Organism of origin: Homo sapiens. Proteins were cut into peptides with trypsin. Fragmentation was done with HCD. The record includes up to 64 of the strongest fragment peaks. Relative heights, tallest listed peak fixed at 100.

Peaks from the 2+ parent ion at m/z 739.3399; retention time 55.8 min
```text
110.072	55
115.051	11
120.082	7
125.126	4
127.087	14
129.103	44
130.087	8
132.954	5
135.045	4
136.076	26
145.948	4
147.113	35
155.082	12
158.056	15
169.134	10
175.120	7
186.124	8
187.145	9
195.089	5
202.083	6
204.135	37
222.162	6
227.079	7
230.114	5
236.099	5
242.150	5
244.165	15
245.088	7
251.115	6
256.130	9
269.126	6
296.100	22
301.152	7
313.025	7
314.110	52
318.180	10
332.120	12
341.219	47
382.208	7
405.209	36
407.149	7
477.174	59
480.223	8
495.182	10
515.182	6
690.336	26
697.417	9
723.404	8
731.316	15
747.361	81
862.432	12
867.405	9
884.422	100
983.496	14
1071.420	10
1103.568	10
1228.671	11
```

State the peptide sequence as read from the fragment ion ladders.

The precursor's neutral mass is 1476.665 Da, given m/z 739.3399 and charge 2+.

y ions in order from the C-terminus, measured from water plus a proton (19.018):
y1 147.113: +128.095 = K
y2 204.135: +57.022 = G
y3 318.180: +114.045 = N
y4 405.209: +87.029 = S
y 690.336: +285.127 = possibly E + R (order not shown)
y 747.361: +57.025 = G
y 884.422: +137.061 = H
y 983.496: +99.074 = V
From the last y ion to the whole peptide (MH+): 494.18 = a gap of unknown composition

b series | from N-terminus | start H+ (1.007):
b1 158.056: +157.049 = N with the terminal +43.01
b2 245.088: +87.032 = S
b3 332.120: +87.032 = S
b4 495.182: +163.062 = Y
b6 731.316: +236.134 = possibly H + V (order not shown)

These singly charged ions give only part of the sequence: (carb)-NSSYVHG{285.127}SNGK.

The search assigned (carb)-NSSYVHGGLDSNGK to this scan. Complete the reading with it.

- GLD: calculated 285.132, observed 285.127
The peptide's calculated mass is 1476.659 Da.

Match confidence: 99%
Assigned peaks: 110.072 (imm. H), 115.051 (internal GG), 129.103 (y1-18), 130.087 (y1-17), 136.076 (imm. Y), 147.113 (y1), 158.056 (b1), 186.124 (y2-18), 195.089 (internal HG), 202.083 (internal SN), 204.135 (y2), 227.079 (b2-18), 245.088 (b2), 301.152 (y3-17), 314.110 (b3-18), 318.180 (y3), 332.120 (b3), 405.209 (y4), 477.174 (b4-18), 495.182 (b4), 690.336 (y7), 731.316 (b6), 747.361 (y8), 867.405 (y9-17), 884.422 (y9), 983.496 (y10)